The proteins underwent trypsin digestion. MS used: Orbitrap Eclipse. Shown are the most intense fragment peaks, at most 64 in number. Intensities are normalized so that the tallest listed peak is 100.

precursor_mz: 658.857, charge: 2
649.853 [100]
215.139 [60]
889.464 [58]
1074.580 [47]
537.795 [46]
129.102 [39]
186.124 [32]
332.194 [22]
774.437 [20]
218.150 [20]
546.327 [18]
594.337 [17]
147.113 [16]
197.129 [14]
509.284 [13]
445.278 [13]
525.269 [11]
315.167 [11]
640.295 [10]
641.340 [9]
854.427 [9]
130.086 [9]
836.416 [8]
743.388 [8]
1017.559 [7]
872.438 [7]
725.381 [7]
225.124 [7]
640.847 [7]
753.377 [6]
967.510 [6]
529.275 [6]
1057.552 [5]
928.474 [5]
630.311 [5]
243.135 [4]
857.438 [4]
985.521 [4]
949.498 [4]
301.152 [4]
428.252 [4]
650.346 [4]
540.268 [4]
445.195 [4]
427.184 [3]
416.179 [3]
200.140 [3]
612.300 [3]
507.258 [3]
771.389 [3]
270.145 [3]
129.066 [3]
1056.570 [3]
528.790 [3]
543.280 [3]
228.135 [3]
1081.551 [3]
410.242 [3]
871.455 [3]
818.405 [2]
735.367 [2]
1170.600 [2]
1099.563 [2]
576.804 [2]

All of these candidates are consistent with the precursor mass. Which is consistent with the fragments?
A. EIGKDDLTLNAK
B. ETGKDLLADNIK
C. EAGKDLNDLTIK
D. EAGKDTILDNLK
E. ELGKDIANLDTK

A, i.e. EIGKDDLTLNAK.

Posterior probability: 0.99
Ions assigned:
649.853,p-H2O^2
215.139,a2
889.464,y8
1074.580,y10
537.795,y10^2
129.102,y1-H2O
186.124,int GK
332.194,y3
774.437,y7
218.150,y2
546.327,y5
594.337,y11^2
147.113,y1
509.284,y9^2
445.278,y4
525.269,b5-H2O
315.167,y3-NH3
640.295,b6-H2O
854.427,b8-H2O
130.086,y1-NH3
1017.559,y9
872.438,b8
225.124,b2-H2O
753.377,b7-H2O
967.510,b9-H2O
1057.552,y10-NH3
243.135,b2
985.521,b9
301.152,int GKD
428.252,b4
650.346,p-NH3^2
445.195,int DDLT
416.179,int GKDD
200.140,y2-H2O
771.389,b7
1056.570,y10-H2O
528.790,y10-H2O^2
543.280,b5
228.135,int LN
1081.551,b10-H2O
410.242,b4-H2O
871.455,y8-H2O
1170.600,b11
1099.563,b10
576.804,b11-H2O^2